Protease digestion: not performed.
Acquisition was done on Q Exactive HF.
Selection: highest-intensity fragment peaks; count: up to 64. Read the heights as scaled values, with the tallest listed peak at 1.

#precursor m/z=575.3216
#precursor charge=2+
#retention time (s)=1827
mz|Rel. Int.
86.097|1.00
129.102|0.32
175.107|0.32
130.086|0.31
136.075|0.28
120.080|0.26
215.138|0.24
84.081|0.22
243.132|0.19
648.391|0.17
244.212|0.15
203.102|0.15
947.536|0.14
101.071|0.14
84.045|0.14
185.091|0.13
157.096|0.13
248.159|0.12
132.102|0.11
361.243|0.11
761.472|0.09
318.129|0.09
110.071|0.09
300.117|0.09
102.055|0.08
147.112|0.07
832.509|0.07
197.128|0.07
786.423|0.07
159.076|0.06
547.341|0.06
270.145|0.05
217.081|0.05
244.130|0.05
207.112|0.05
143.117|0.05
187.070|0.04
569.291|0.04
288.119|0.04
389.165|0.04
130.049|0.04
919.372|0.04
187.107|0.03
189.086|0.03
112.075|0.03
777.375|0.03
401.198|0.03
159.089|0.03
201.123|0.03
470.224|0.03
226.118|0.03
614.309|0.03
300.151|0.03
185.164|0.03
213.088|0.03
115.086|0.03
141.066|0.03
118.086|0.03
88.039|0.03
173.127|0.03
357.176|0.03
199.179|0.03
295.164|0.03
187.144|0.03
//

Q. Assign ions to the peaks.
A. imm. K-NH3 at 84.081, imm. L/I at 86.097, imm. D at 88.039, y1-H2O at 129.102, y1-NH3 at 130.086, y1 at 147.112, internal DA-CO at 159.076, a2 at 175.107, b2-H2O at 185.091, internal DA at 187.070, internal SV at 187.107, internal LT-CO at 187.144, internal TS at 189.086, internal LT-H2O at 197.128, b2 at 203.102, internal LT at 215.138, internal TD at 217.081, y2 at 248.159, internal TDA at 288.119, b3-H2O at 300.117, b3 at 318.129, y3 at 361.243, b4 at 389.165, internal TDAL at 401.198, y5 at 547.341, y6 at 648.391, y7 at 761.472, y8 at 832.509, y9 at 947.536

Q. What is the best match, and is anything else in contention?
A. TTDALTSVLTK
Estimated confidence: almost certain
Other possibilities: none

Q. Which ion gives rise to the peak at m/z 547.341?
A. m/z 547.341 = y5; the last 5 residues (SVLTK), charge 1+.